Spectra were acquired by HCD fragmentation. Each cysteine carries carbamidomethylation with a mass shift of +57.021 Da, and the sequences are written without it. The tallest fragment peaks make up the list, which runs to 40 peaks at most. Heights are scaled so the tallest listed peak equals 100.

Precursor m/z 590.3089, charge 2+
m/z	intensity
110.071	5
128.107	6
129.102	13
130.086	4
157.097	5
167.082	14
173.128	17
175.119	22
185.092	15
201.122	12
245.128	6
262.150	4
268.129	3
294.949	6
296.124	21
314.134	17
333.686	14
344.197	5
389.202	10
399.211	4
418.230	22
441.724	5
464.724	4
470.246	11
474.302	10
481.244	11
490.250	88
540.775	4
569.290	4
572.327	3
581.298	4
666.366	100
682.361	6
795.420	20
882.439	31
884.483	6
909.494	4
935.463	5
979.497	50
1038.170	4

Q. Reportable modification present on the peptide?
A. The answer is no.

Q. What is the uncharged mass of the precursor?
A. 1178.603 Da, i.e. (m/z − 1.00728) × 2.

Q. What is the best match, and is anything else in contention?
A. {"VTPSEPVAHSR": 0.99}

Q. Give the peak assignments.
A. 110.07: immonium H; 157.10: internal PS-CO; 167.08: internal PS-H2O; 173.13: a2; 175.12: y1; 185.09: internal PS; 201.12: b2; 245.13: y2-NH3; 262.15: y2; 296.12: internal PSE-H2O; 314.13: internal PSE; 333.69: y6^2; 389.20: y7-H2O^2; 399.21: y3; 441.72: y8^2; 470.25: y4; 481.24: y9-H2O^2; 490.25: y9^2; 540.78: y10^2; 581.30: p-H2O^2; 666.37: y6; 795.42: y7; 882.44: y8; 979.50: y9

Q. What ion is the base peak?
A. The identity of the m/z 666.366 peak is y6: the last 6 residues (PVAHSR), charge 1+.